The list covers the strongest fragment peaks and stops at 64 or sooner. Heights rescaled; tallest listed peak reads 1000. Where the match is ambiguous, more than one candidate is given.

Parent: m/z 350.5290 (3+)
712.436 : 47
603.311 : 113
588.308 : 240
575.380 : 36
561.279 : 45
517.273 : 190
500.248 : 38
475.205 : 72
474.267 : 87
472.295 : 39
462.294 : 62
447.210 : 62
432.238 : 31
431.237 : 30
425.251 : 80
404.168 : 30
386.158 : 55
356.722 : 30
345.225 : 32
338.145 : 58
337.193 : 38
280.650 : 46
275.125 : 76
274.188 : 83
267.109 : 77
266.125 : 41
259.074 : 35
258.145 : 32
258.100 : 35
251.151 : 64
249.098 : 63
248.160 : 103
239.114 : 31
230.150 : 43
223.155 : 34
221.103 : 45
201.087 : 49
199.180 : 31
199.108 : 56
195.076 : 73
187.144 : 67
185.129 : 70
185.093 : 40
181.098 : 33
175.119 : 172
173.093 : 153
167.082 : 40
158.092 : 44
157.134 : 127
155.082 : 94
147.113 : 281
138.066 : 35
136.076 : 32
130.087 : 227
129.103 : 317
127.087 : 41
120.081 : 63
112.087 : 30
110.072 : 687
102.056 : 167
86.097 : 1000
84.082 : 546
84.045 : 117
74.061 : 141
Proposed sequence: AEHHLLTTK
Confidence: confident
Runners-up: none found
Modifications: none | Monoisotopic mass: 1048.5665 Da | Mass error: -1.3 ppm | Intensity explained: 68% | Backbone bonds with an ion: 6 of 8 | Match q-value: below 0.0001 | Observed mass: 1048.565 Da | Order not shown by the fragments: A1-E2, L6-T7
Fragment assignments:
712.436 : 47 (y6)
603.311 : 113 (?)
588.308 : 240 (?)
575.380 : 36 (y5)
561.279 : 45 (?)
517.273 : 190 (?)
500.248 : 38 (?)
475.205 : 72 (b4)
474.267 : 87 (?)
472.295 : 39 (?)
462.294 : 62 (y4)
447.210 : 62 (a4)
432.238 : 31 (?)
431.237 : 30 (?)
425.251 : 80 (y7(2+))
404.168 : 30 (internal EHH)
386.158 : 55 (internal EHH-H2O)
356.722 : 30 (y6(2+))
345.225 : 32 (?)
338.145 : 58 (b3)
337.193 : 38 (?)
280.650 : 46 (?)
275.125 : 76 (internal HH)
274.188 : 83 (?)
267.109 : 77 (internal EH)
266.125 : 41 (?)
259.074 : 35 (?)
258.145 : 32 (?)
258.100 : 35 (?)
251.151 : 64 (internal HL)
249.098 : 63 (internal EH-H2O)
248.160 : 103 (y2)
239.114 : 31 (internal EH-CO)
230.150 : 43 (y2-H2O)
223.155 : 34 (internal HL-CO)
221.103 : 45 (?)
201.087 : 49 (b2)
199.180 : 31 (?)
199.108 : 56 (?)
195.076 : 73 (?)
187.144 : 67 (?)
185.129 : 70 (?)
185.093 : 40 (?)
181.098 : 33 (?)
175.119 : 172 (?)
173.093 : 153 (a2)
167.082 : 40 (?)
158.092 : 44 (?)
157.134 : 127 (?)
155.082 : 94 (?)
147.113 : 281 (y1)
138.066 : 35 (?)
136.076 : 32 (?)
130.087 : 227 (y1-NH3)
129.103 : 317 (y1-H2O)
127.087 : 41 (?)
120.081 : 63 (?)
112.087 : 30 (?)
110.072 : 687 (imm. H)
102.056 : 167 (imm. E)
86.097 : 1000 (imm. L/I)
84.082 : 546 (imm. K-NH3)
84.045 : 117 (imm. E-H2O)
74.061 : 141 (y1(2+))

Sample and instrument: The protease used was trypsin. The fragmentation method was HCD.